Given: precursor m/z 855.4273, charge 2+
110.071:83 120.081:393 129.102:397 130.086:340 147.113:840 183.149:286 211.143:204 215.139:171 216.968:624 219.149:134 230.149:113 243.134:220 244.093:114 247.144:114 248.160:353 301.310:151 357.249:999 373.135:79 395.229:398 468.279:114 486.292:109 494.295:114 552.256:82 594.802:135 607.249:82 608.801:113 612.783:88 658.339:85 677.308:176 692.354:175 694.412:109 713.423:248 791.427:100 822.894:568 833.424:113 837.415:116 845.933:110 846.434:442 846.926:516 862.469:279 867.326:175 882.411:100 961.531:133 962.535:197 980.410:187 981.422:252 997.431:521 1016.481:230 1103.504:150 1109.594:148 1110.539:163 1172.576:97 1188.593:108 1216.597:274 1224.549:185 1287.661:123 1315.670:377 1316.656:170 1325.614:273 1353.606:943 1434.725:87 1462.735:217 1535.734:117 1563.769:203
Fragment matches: [(120.081, "Imm-F"), (129.102, "y1-H2O"), (130.086, "y1-NH3"), (147.113, "y1"), (183.149, "internal PI-CO"), (211.143, "internal PI"), (244.093, "internal NE"), (357.249, "y3"), (373.135, "internal QED"), (468.279, "y4-H2O"), (486.292, "y4"), (612.783, "b10^2+"), (677.308, "b11^2+"), (713.423, "y6"), (882.411, "b7"), (980.410, "b8-NH3"), (997.431, "b8"), (1172.576, "y10"), (1325.614, "a11"), (1353.606, "b11")]
Matches:
- FSFRSQEDLNEPIK (99%)
Modified residues: none; Formula: C76H116N20O25; Precursor error: -1.2 ppm; Backbone bonds with an ion: 6 of 13; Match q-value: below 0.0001; Protein match: CLIP-associating protein 1 (Clasp1, Q80TV8); Organism: Mus musculus; Neutral mass: 1708.840 Da

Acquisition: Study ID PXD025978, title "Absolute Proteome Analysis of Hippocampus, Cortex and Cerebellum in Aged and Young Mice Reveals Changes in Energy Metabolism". The sample originates from Mus musculus. The sample: strain: C57BL/10J; extract: SDS lysate, MED FASP LysC and trypsin digest. The digest was prepared with trypsin. MS instrument: Q Exactive HF | fragmentation: HCD.